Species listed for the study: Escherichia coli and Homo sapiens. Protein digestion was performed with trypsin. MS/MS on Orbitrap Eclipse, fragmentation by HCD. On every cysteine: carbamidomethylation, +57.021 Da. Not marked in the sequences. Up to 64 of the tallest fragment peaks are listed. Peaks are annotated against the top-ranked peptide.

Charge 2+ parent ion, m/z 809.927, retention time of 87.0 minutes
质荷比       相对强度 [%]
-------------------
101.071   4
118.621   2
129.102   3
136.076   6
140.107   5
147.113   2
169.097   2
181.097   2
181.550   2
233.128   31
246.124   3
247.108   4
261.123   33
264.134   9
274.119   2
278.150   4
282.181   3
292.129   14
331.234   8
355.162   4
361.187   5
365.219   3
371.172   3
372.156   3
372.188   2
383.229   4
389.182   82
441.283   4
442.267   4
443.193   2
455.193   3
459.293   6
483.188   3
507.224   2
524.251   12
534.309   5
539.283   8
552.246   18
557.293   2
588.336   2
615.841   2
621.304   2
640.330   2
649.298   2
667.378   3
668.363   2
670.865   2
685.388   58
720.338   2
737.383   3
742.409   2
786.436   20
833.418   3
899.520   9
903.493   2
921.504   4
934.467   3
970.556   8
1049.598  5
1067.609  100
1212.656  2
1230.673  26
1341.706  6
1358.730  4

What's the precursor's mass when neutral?
1617.839 Da. Working: subtract the proton mass 1.00728 from the m/z, then multiply by 2.

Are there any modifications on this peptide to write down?
Yes, it has propionylation on K12.

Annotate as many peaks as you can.
101.071  immonium Q
129.102  y1-H2O
136.076  immonium Y
147.113  y1
169.097  internal PA
233.128  a2
261.123  b2
264.134  internal YQ-CO
282.181  internal PAL
292.129  internal YQ
331.234  y2
355.162  internal PEQ
361.187  a3
371.172  b3-H2O
372.156  b3-NH3
383.229  internal PALT
389.182  b3
441.283  y3-H2O
442.267  y3-NH3
455.193  internal YQY
459.293  y3
524.251  a4
534.309  y9++
539.283  internal PEQK(+56.03)
552.246  b4
588.336  y4
615.841  y10++
621.304  a5
649.298  b5
667.378  y5-H2O
668.363  y5-NH3
670.865  y11-H2O++
685.388  y5
720.338  b6
786.436  y6
833.418  b7
899.520  y7
934.467  b8
970.556  y8
1049.598  y9-H2O
1067.609  y9
1212.656  y10-H2O
1230.673  y10
1341.706  y11-NH3
1358.730  y11

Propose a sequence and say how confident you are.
{"PYQYPALTPEQK(+56.03)K": "probable"}

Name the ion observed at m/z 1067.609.
The signal at m/z 1067.609 is annotated y9: the last 9 residues (PALTPEQKK), charge 1+.

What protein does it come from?
Fructose-bisphosphate aldolase A (ALDOA, P04075, Homo sapiens), residues 2 to 14.

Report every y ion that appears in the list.
y1, y2, y3, y4, y5, y6, y7, y8, y9, y10 and y11.

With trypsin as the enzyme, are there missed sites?
No missed sites.